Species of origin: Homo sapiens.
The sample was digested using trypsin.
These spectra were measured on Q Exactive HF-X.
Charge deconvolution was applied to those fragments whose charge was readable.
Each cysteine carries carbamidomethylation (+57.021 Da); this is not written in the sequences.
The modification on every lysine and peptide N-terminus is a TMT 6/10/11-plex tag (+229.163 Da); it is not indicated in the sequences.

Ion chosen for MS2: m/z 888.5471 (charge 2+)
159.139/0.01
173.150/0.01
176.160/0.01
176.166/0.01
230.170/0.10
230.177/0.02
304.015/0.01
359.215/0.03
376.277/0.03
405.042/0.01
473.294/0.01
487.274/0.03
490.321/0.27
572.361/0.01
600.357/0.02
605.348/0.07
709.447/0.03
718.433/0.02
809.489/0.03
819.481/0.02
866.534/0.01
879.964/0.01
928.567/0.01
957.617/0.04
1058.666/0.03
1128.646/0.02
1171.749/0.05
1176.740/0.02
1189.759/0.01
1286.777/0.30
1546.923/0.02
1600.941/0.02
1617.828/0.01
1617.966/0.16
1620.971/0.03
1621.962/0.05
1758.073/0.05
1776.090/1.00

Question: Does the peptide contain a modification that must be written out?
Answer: Yes (deamidation on N7).

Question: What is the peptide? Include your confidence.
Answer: EQIKTLN[Deamidated]NK
Assignment confidence: firm, 99%

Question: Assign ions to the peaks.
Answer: 230.170 = tag ion, 359.215 = b1, 376.277 = y1, 473.294 = y2-NH3, 487.274 = b2, 490.321 = y2, 572.361 = a3, 600.357 = b3, 605.348 = y3, 709.447 = y8²⁺, 718.433 = y4, 819.481 = y5, 957.617 = b4, 1058.666 = b5, 1171.749 = b6, 1176.740 = y6, 1286.777 = b7, 1776.090 = parent